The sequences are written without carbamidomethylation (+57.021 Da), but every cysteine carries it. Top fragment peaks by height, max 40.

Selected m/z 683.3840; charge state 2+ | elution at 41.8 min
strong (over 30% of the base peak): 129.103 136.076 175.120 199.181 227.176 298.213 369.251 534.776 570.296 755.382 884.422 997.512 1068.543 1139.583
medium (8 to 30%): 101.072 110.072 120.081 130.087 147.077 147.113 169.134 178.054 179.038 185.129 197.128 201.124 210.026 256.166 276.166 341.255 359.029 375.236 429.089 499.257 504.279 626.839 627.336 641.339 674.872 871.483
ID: LLAALENHEVTR (99%)
Modified residues: none
Formula: C59H100N18O19
Calculated mass: 1364.7412 Da
Intensity explained: 77%
Cleavages seen: 11 of 11
Precursor neutral mass: 1364.753 Da
Stretches of unproven order: none
Peaks accounted for: imm(H) (110.072); y1 (175.120); int LA (185.129); a2 (199.181); int VT (201.124); b2 (227.176); int LAA (256.166); y2 (276.166); b3 (298.213); a4 (341.255); b4 (369.251); y3 (375.236); y8++ (499.257); y4 (504.279); y9++ (534.776); y10++ (570.296); y11++ (626.839); y11++ 13C (627.336); y5 (641.339); precursor-NH3++ (674.872); y6 (755.382); y7 (884.422); y8 (997.512); y9 (1068.543); y10 (1139.583)

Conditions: Digestion enzyme: trypsin. Mass spectrometer: Q Exactive. Fragmentation method: HCD.